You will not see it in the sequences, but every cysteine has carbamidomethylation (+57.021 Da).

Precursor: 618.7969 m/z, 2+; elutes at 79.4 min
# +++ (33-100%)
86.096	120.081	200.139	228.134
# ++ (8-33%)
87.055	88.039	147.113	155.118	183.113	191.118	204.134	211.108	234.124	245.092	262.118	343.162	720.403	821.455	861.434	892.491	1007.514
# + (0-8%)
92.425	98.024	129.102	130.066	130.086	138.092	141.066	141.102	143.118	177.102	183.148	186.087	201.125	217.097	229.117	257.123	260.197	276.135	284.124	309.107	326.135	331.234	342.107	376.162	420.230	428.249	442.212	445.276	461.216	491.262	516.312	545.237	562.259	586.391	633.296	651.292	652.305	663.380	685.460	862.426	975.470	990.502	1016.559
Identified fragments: 147.113: y1 +K; 420.230: y4 +MAA; 491.262: y5 +A; 651.292: y6 +C; 861.434: y8 +PL; 975.470: y9 +N; 262.118: b2 +NF; 376.162: b3 +N; 129.102: y1-H2O; 130.086: y1-NH3; 200.139: y2-H2O; 201.125: y2-NH3; 245.092: b2-NH3; 87.055: a1; 234.124: a2; 442.212: int. PLCA; 86.096: immonium L/I; 120.081: immonium F
Sequence: NFNPLCAMAAK
Assignment confidence: 0.99
Monoisotopic mass: 1235.5791 Da; Precursor mass error: +0.1 ppm; Matched intensity: 51%; Bond coverage: 6 of 10; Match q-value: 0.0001; Protein: Succinyl-CoA:3-ketoacid coenzyme A transferase subunit A (scoA, P56006); Location: 173-183; Measured neutral mass: 1235.579 Da; Residues the ladder does not order: N1-F2, P4-L5, M8-A10
Likely also present: NLDATGFANALK (2+, m/z 617.83): 228.134: b2; 260.197: y2; 331.234: y3; 343.162: b3; 445.276: y4; 516.312: y5; 663.380: y6; 720.403: y7; 821.455: y8; 892.491: y9; 1007.514: y10

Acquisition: Conditions of this sample: organism: Helicobacter pylori. Proteins were proteolysed with trypsin.